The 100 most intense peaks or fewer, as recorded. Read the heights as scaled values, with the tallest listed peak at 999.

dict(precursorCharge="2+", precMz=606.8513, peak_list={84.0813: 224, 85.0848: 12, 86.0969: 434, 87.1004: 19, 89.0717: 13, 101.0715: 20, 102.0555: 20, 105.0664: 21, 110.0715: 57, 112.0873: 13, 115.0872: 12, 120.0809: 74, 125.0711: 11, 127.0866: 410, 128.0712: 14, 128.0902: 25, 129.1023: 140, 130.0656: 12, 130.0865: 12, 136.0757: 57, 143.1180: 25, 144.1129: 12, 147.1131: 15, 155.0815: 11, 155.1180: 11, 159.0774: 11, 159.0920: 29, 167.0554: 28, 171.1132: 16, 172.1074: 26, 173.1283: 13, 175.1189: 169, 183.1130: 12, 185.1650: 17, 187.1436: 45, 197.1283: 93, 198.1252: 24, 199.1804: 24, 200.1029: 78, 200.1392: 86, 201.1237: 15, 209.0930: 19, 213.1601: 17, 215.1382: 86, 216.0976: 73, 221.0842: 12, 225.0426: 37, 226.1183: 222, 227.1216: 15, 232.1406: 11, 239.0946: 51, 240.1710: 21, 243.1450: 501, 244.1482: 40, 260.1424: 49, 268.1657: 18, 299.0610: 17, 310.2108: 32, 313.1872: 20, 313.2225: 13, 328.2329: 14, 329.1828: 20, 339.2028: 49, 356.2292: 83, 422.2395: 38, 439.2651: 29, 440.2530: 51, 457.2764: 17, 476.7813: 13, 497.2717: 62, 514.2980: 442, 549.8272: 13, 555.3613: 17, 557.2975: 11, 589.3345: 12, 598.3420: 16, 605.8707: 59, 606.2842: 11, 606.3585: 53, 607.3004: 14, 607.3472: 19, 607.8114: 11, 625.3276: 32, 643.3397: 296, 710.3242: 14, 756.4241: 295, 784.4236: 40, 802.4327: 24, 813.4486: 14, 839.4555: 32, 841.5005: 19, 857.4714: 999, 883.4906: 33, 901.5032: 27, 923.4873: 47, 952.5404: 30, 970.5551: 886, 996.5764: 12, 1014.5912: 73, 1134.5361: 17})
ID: AK[+43.0058]ITLEPLER
Estimated probability: 80%
Runners-up: [+43.0058]-AKITLEPLER (5%)
Protein match: DNA-directed RNA polymerase subunit alpha (rpoA, O52760) | Position in protein: 24-33 | Organism: Pseudomonas aeruginosa
Identified fragments, taking the likeliest candidate: imm(L/I) at 86.0969, imm(L/I) iso1 at 87.1004, imm(E) at 102.0555, imm(R-NH3) at 112.0873, y1 at 175.1189, internal IT-CO at 187.1436, internal IT-H2O at 197.1283, internal IT at 215.1382, b2-NH3 at 226.1183, b2-NH3 iso1 at 227.1216, b2 at 243.1450, b2 iso1 at 244.1482, a3 at 328.2329, b3-NH3 at 339.2028, b3 at 356.2292, b4-H2O at 439.2651, b4-NH3 at 440.2530, b4 at 457.2764, y8-H2O 2+ at 476.7813, y4-NH3 at 497.2717, y4 at 514.2980, prec-NH3 2+ at 598.3420, y5-H2O at 625.3276, y5 at 643.3397, y6 at 756.4241, y7-H2O at 839.4555, y7 at 857.4714, y8-H2O at 952.5404, y8 at 970.5551

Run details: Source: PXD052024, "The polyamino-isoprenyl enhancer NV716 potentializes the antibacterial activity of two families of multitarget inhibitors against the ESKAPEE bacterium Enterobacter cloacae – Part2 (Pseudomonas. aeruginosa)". Sample: Pseudomonas aeruginosa BWHPSA046. Sample conditions: strain: PAO1; material: total cell lysate; extract: streptavidin enrichment of desthiobiotin-clicked proteins. The protein sample was treated with trypsin for digestion. Source instrument: Q Exactive Plus. These are deconvoluted peaks, so an ion of higher charge, the precursor included, can appear at its 1+ m/z.